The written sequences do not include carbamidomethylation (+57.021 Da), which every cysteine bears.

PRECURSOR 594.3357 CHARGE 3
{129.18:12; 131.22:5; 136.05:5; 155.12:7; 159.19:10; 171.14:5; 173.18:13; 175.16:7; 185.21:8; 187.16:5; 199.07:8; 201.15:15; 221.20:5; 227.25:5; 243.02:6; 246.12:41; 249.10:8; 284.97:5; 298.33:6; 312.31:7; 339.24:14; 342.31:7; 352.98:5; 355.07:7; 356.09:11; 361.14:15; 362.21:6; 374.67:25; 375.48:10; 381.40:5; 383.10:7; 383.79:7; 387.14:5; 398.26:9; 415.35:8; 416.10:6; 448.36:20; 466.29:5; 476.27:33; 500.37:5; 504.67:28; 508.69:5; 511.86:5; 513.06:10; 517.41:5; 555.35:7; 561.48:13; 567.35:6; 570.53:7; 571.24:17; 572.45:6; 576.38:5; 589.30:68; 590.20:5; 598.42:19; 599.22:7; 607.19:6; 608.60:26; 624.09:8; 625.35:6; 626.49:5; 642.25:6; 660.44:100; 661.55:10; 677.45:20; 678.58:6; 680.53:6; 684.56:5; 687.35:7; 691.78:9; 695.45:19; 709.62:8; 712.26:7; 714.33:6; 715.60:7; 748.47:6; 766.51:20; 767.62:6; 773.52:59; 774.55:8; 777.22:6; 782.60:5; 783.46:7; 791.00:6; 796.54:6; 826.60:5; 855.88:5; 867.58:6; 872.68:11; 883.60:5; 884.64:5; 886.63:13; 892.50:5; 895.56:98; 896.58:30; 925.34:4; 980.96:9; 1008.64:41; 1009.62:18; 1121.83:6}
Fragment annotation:
175.16 → y1
246.12 → y2
361.14 → y3
476.27 → y4
589.30 → y5
660.44 → y6
773.52 → y7
886.63 → y8
398.26 → b4
695.45 → b7
766.51 → b8
383.79 → b8++
895.56 → b9
448.36 → b9++
1008.64 → b10
504.67 → b10++
1121.83 → b11
561.48 → b11++
571.24 → y5-H2O
677.45 → b7-H2O
748.47 → b8-H2O
129.18 → a1
590.20 → y5 13C
661.55 → y6 13C
678.58 → b7-H2O 13C
767.62 → b8 13C
774.55 → y7 13C
896.58 → b9 13C
1009.62 → b10 13C
Rank 1: RGLAPLSAELIALDDAR (confidence 99%)
PTMs: none | Chemical formula: C77H133N23O25 | Theoretical neutral mass: 1779.9843 Da | Backbone bonds with an ion: 11 of 16 | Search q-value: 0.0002 | From protein: Serine--tRNA ligase (serS, A9VY49) | Position in protein: 21-37 | Observed mass: 1779.985 Da | Residues the ladder does not order: R1-A4, P5-S7

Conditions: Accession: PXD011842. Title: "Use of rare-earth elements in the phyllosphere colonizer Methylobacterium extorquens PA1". Sample from Methylorubrum extorquens PA1. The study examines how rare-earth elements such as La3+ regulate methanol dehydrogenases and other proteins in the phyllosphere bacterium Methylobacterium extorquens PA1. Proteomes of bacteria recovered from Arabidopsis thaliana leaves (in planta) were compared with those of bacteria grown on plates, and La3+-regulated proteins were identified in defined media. Sample details: strain: PA1; material: bacterial cells. The peptides come from proteins digested with trypsin. Spectra from Orbitrap Fusion, fragmentation method HCD. The fragment scans are low resolution (about ±0.5 m/z).